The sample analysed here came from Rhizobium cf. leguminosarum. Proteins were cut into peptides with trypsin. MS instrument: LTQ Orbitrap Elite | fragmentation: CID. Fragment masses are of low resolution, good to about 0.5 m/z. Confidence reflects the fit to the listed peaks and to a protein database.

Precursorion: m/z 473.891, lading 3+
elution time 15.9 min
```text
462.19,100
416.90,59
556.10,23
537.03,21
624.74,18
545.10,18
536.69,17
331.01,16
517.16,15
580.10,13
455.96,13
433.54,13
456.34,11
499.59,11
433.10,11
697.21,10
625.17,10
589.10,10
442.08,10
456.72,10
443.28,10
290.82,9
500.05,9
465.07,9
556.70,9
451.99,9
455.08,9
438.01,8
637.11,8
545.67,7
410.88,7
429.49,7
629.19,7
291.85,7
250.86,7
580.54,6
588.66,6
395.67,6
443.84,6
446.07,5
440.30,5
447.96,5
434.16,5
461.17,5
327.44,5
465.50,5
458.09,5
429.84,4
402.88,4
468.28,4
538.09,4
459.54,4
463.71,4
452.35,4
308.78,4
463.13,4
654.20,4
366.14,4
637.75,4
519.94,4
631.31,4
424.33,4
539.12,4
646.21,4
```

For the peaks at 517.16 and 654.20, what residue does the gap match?
A residue mass of 137.06, that of histidine (H), matches the observed gap of 137.04.

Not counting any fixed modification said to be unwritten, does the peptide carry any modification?
Negative.

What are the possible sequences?
1. GNHLDQTHADSPK: 0.99

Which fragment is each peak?
416.90 -> y11+++, 556.10 -> y10++, 537.03 -> b5, 624.74 -> y11++, 545.10 -> b10++, 331.01 -> y3, 517.16 -> y5, 499.59 -> y9++, 589.10 -> b11++, 442.08 -> y8++, 451.99 -> b8++, 446.07 -> y4, 538.09 -> b5 M+1, 654.20 -> y6

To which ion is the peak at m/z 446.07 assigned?
That's y4 at m/z 446.07, in other words the last 4 residues (DSPK), charge 1+.

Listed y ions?
y3, y4, y5, y6, y8, y9, y10 and y11.

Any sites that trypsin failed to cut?
No site was missed.